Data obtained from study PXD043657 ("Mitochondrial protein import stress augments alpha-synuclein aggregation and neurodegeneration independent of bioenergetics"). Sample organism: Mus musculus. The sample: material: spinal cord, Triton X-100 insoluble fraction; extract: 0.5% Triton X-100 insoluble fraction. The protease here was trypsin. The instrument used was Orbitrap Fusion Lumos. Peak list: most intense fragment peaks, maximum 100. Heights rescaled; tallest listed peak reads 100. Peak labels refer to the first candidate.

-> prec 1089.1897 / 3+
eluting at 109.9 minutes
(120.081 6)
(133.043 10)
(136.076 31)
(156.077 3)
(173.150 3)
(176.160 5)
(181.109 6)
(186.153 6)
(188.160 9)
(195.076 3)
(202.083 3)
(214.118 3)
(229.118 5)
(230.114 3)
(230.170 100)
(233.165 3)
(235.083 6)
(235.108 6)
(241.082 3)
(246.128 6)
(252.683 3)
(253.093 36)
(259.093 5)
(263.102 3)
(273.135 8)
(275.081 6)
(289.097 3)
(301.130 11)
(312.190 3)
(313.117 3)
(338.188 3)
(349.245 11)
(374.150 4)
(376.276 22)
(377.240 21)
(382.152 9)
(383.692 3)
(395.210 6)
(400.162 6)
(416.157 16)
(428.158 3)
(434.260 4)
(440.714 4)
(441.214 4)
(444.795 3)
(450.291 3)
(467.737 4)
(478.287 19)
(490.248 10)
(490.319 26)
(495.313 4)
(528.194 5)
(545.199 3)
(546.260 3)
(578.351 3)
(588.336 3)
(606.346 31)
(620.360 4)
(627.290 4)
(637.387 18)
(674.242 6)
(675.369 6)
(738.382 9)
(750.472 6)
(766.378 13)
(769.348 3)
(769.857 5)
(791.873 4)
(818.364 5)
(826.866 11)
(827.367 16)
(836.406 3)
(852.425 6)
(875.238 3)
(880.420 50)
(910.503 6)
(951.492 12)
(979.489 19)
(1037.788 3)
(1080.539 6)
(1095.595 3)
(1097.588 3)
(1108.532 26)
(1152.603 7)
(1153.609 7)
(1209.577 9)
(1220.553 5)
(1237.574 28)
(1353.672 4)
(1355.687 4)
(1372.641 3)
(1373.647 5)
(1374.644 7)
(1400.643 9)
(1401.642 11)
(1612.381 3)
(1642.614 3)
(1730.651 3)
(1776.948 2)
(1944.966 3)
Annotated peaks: F immonium = 120.081; C(cam) immonium = 133.043; Y immonium = 136.076; internal-NS = 202.083; internal-NV = 214.118; internal-VE = 229.118; internal-TQ = 230.114; whole tag = 230.170; internal-DF-CO = 235.108; internal-EE-H2O = 241.082; internal-HD = 253.093; internal-EE = 259.093; internal-DF = 263.102; internal-YH-CO = 273.135; internal-C[+57.0215]N = 275.081; internal-QC[+57.0215] = 289.097; internal-YH = 301.130; a1 = 349.245; internal-C[+57.0215]NV = 374.150; y1 = 376.276; b1 = 377.240; internal-HDF = 400.162; internal-YHD = 416.157; a2 = 450.291; b2 = 478.287; y2 = 490.319; internal-EYHD = 545.199; a3 = 578.351; b3-H2O = 588.336; b3 = 606.346; y3-NH3 = 620.360; y3 = 637.387; a4 = 738.382; y4 = 750.472; b4 = 766.378; b10^2+ = 769.348; b10^2+ iso1 = 769.857; b11^2+ = 826.866; b11^2+ iso1 = 827.367; a5 = 852.425; b5 = 880.420; y5 = 910.503; a6 = 951.492; b6 = 979.489; a7 = 1080.539; b7 = 1108.532; y9 = 1152.603; y9 iso1 = 1153.609; a8 = 1209.577; b8-NH3 = 1220.553; b8 = 1237.574; y11 = 1353.672; a9 = 1372.641; a9 iso1 = 1373.647; a9 iso2 = 1374.644; b9 = 1400.643; b9 iso1 = 1401.642
ID: [+229.1629]-FTQC[+57.0215]NVEEYHDFLNSGGGAC[+57.0215]LFNK[+229.1629]
Est. probability: 99%
Lower-ranked matches: none
PTMs: a TMT 6/10/11-plex tag on the N-terminus, carbamidomethylation on C4, carbamidomethylation on C20 and a TMT 6/10/11-plex tag on K24
Calculated mass: 3264.5374 Da
Precursor mass error: +3.0 ppm
Share of listed intensity explained: 80%
Bond coverage: 18 of 23
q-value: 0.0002